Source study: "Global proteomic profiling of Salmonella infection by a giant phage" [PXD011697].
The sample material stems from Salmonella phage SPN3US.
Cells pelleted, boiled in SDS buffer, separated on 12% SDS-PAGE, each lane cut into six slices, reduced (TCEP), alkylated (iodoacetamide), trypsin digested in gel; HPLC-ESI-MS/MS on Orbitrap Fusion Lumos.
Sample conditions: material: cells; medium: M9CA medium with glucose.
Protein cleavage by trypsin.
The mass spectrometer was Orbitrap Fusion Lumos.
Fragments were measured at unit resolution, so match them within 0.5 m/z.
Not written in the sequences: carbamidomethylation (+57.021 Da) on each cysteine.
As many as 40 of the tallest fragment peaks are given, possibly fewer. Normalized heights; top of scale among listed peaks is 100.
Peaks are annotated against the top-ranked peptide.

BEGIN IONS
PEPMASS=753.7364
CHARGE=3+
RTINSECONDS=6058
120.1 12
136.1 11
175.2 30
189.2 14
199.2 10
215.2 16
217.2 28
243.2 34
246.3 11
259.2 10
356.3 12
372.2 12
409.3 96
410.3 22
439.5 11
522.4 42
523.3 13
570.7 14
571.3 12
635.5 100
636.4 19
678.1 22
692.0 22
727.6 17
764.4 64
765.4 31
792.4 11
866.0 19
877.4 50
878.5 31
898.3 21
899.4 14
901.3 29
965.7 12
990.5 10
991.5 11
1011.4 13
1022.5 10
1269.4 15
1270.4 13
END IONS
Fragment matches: 175.2 is y1, 409.3 is y3, 410.3 is y3 13C, 439.5 is y7(2+), 522.4 is y4, 523.3 is y4 13C, 570.7 is b10(2+), 635.5 is y5 or b11(2+), 692.0 is b12(2+), 764.4 is y6, 765.4 is y6 13C, 877.4 is y7, 878.5 is y7 13C, 898.3 is b8, 899.4 is b8 13C, 965.7 is b17-H2O(2+), 990.5 is y8, 1011.4 is b9, 1269.4 is b11, 1270.4 is b11 13C
Peptide matches:
- TTN[Deamidated]THTLQIEEILELLPHR, probability 65%
- TTNTHTLQ[Deamidated]IEEILELLPHR, probability 30%
Localization is not certain.